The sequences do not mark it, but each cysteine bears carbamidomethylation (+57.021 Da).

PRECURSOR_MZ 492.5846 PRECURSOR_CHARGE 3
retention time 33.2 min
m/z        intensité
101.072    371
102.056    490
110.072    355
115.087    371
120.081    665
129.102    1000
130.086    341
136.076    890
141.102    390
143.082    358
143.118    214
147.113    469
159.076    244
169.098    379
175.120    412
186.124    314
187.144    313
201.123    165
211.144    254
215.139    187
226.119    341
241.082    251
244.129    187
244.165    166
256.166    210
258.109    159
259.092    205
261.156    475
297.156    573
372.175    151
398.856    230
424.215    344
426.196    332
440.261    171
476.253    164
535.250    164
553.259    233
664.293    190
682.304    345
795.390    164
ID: AALPAQELEEYNK
Certainty: 0.99
Lower-ranked matches: none close
Molecular formula: C65H102N16O23
Calculated monoisotopic mass: 1474.7304 Da
Precursor mass error: +1.1 ppm
Cleavages seen: 8 of 12
Protein match: Angiotensin-converting enzyme (ACE, P12821)
Protein positions: 730-742
Observed mass: 1474.732 Da
Identified fragments:
- 101.072: imm(Q)
- 102.056: imm(E)
- 115.087: a2
- 129.102: y1-H2O
- 130.086: y1-NH3
- 136.076: imm(Y)
- 143.082: b2
- 147.113: y1
- 244.129: y2-NH3
- 256.166: b3
- 261.156: y2
- 297.156: internal PAQ
- 372.175: internal ELE
- 424.215: y3
- 426.196: internal PAQE
- 535.250: y4-H2O
- 553.259: y4
- 664.293: y5-H2O
- 682.304: y5
- 795.390: y6

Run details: Sample organism: Homo sapiens. Sample conditions: material: ejaculated spermatozoa. Proteins were subjected to digestion with trypsin. Fragmentation was done with HCD.